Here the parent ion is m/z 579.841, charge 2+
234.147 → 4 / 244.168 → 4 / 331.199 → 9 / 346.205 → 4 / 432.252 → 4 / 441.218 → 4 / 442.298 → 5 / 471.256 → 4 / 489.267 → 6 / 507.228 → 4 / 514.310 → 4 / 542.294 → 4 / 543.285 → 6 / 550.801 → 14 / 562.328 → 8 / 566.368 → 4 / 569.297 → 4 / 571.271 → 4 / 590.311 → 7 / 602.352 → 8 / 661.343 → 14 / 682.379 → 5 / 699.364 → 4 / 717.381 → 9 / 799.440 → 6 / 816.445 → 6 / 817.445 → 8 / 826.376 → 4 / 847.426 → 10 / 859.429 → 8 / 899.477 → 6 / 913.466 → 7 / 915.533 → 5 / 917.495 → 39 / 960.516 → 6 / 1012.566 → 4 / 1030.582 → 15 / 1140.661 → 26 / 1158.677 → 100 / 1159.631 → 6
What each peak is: 234.15: y2 +SK; 331.20: y3 +P; 432.25: y4 +T; 489.27: y5 +G; 602.35: y6 +L; 717.38: y7 +D; 816.45: y8 +V; 917.50: y9 +T; 1030.58: y10 +L; 442.30: b4; 1012.57: b10; 471.26: y5-H2O; 699.36: y7-H2O; 899.48: y9-H2O; 1158.68: precursor
Shortlist:
  KLTVDLGTPSK - near certain, 99%
Chemical formula: C51H91N13O17 | Calculated mass: 1157.6656 Da | Matched intensity: 56% | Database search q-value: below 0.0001 | Protein match: Alpha2 macroglobulin domain-containing extracellular protein (CCNA_03686, A0A0H3CDR9) | Position in protein: 904-914 | Organism: Caulobacter vibrioides | Measured neutral mass: 1157.667 Da

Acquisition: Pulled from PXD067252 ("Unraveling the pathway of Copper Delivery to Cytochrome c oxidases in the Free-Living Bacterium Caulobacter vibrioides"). The analysed material came from Caulobacter vibrioides NA1000. Recorded for this sample: strain: NA1000; material: whole cells. The digesting enzyme was trypsin. Mass spectrometer: timsTOF Pro.